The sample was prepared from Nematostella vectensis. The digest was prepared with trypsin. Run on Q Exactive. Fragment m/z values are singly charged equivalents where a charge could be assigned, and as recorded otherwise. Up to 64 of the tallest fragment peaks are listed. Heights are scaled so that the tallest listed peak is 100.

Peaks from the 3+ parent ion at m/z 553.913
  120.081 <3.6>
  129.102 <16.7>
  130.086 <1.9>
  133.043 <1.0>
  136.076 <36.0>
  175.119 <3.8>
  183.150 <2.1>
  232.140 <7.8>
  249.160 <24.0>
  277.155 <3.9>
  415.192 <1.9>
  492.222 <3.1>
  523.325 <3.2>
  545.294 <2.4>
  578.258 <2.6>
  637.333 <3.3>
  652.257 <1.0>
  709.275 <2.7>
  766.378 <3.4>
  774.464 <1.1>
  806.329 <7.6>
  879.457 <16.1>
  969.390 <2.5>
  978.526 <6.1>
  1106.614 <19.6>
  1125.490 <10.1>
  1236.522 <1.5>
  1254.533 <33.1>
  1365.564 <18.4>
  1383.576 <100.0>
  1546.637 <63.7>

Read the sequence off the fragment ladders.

The precursor at m/z 553.913, charge 3+, has a neutral mass of 1658.717 Da.

y ladder (C-terminus first), start = water + proton (19.018):
y1 175.119: +156.101 = R
y2 232.140: +57.021 = G
y4 492.222: +260.082 = a gap that could be E + M
y5 652.257: +160.035 = C(+57.02)
y6 709.275: +57.018 = G
y7 806.329: +97.054 = P
y8 969.390: +163.061 = Y
y9 1125.490: +156.100 = R
y10 1254.533: +129.043 = E
y11 1383.576: +129.043 = E
y12 1546.637: +163.061 = Y
Subtracting the last y ion from MH+: 113.09 = L/I

These singly charged ions give only part of the sequence: LYEERYPGC[+57.0215](260.082 Da)GR. L stands for leucine or isoleucine, which have the same mass.

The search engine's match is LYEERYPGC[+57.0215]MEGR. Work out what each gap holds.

260.082 = ME (calculated 260.083)
Its calculated mass is 1658.718 Da, and the precursor gives 1658.717.

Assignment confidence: confident
Peak labels: 133.043 immonium C(cam) | 136.076 immonium Y | 175.119 y1 | 232.140 y2 | 249.160 a2 | 277.155 b2 | 415.192 internal EER | 492.222 y4 | 578.258 internal YEER | 652.257 y5 | 709.275 y6 | 806.329 y7 | 969.390 y8 | 1125.490 y9 | 1236.522 y10-H2O | 1254.533 y10 | 1365.564 y11-H2O | 1383.576 y11 | 1546.637 y12